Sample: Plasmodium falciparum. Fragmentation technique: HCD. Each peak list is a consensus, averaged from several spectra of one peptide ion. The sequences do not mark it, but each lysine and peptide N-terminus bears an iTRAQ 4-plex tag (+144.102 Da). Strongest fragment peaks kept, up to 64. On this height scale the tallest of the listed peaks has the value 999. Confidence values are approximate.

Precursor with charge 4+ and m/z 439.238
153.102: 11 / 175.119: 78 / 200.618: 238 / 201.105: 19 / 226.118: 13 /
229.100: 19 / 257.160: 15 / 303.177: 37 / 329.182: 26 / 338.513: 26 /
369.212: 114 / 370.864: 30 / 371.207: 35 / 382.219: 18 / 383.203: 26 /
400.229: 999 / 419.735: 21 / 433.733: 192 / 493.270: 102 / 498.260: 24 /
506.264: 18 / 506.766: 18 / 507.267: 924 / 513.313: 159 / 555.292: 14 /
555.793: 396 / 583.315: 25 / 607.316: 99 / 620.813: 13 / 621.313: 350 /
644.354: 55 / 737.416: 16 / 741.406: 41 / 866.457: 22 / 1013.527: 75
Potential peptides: {"RLAHDEFPMLPQR": "firm"}
Calculated mass: 1752.9215 Da
Share of listed intensity explained: 92%
Interpreted peaks:
153.102: 11 <?> / 175.119: 78 <y1> / 200.618: 238 <y3++> / 201.105: 19 <int(PM-CO)> / 226.118: 13 <int(PQ)> /
229.100: 19 <int(PM)> / 257.160: 15 <y4++> / 303.177: 37 <y2> / 329.182: 26 <?> / 338.513: 26 <b7+++> /
369.212: 114 <b5++> / 370.864: 30 <b8+++> / 371.207: 35 <y6++> / 382.219: 18 <y3-H2O> / 383.203: 26 <y3-NH3> /
400.229: 999 <y3> / 419.735: 21 <?> / 433.733: 192 <b6++> / 493.270: 102 <?> / 498.260: 24 <b7-H2O++> /
506.264: 18 <?> / 506.766: 18 <?> / 507.267: 924 <b7++> / 513.313: 159 <y4> / 555.292: 14 <?> /
555.793: 396 <b8++> / 583.315: 25 <?> / 607.316: 99 <?> / 620.813: 13 <?> / 621.313: 350 <b9++> /
644.354: 55 <y5> / 737.416: 16 <b5> / 741.406: 41 <y6> / 866.457: 22 <b6> / 1013.527: 75 <b7>